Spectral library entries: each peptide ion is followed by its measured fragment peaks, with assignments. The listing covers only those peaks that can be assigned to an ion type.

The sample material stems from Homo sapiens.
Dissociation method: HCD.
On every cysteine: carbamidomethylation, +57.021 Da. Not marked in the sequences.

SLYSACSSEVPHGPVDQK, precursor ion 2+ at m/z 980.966
136.076	47	imm Y
147.113	7	y1
173.129	28	a2
201.124	25	b2
233.092	7	internal YS-H2O
235.119	4	internal PH
251.103	7	internal YS
257.161	13	y2-H2O
258.145	22	y2-NH3
275.170	19	y2
364.188	12	b3
390.200	11	y3
433.210	8	b4-H2O
451.221	6	b4
488.261	4	internal PHGPV
504.245	10	b5-H2O
522.257	5	b5
586.322	13	y5
603.289	17	internal PHGPVD
643.343	38	y6
682.284	4	b6
780.403	9	y7
859.445	7	y8-H2O
877.454	100	y8
967.384	4	b9-H2O
976.519	12	y9
1105.559	6	y10
1192.597	11	y11
1279.630	20	y12
1422.625	4	y13-NH3
1439.658	16	y13
1510.711	9	y14
1597.732	10	y15
1686.761	6	b16
Certainty: strong

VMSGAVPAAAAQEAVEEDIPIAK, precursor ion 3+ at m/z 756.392
147.113	11	y1
203.122	19	a2
216.099	7	internal SGA
218.151	13	y2
231.117	15	b2
315.167	10	internal SGAV
329.146	4	internal AQE
382.209	4	internal PAAAA
428.287	100	y4
446.208	20	b5
510.269	14	internal PAAAAQ
517.279	13	a6
527.266	16	b6-H2O
541.369	13	y5
545.277	71	b6
656.398	15	y6
784.404	11	b9
785.440	30	y7
855.435	12	b10
861.951	35	y17(2+)
862.450	53	y17(2+) 13C
914.484	59	y8
926.474	7	b11
1013.557	26	y9
1084.597	17	y10
1085.592	19	y10 13C
1213.634	11	y11
1254.620	9	b14
Certainty: very strong

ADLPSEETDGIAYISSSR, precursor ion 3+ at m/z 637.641
136.076	43	imm Y
159.077	2	a2
175.120	6	y1
185.093	4	internal PS
187.072	6	b2
201.125	2	internal IS
207.114	12	internal AY-CO
217.083	3	internal SE
235.109	10	internal AY
245.126	3	y2-NH3
249.161	12	internal YI-CO
262.153	4	y2
272.162	2	a3
275.154	3	y5(2+)
277.156	4	internal YI
296.125	5	internal PSE-H2O
300.157	9	b3
314.136	5	internal PSE
332.158	2	y3-NH3
349.185	17	y3
356.687	2	y6(2+)
418.208	3	y4-H2O
419.191	4	y4-NH3
436.217	100	y4
443.180	11	internal PSEE
531.294	3	y5-H2O
544.230	5	internal PSEET
549.302	74	y5
595.278	2	b6-H2O
613.289	2	b6
659.255	11	internal PSEETD
712.366	73	y6
742.328	3	b7
765.393	2	y7-H2O
783.404	70	y7
797.378	3	y15-H2O(2+)
806.383	6	y15(2+)
896.492	3	y8
953.516	7	y9
997.417	8	b10-H2O
1015.427	20	b10
1068.540	4	y10
1110.501	4	b11-H2O
1128.512	6	b11
1169.587	4	y11
1181.545	3	b12-H2O
1199.550	10	b12
Certainty: very strong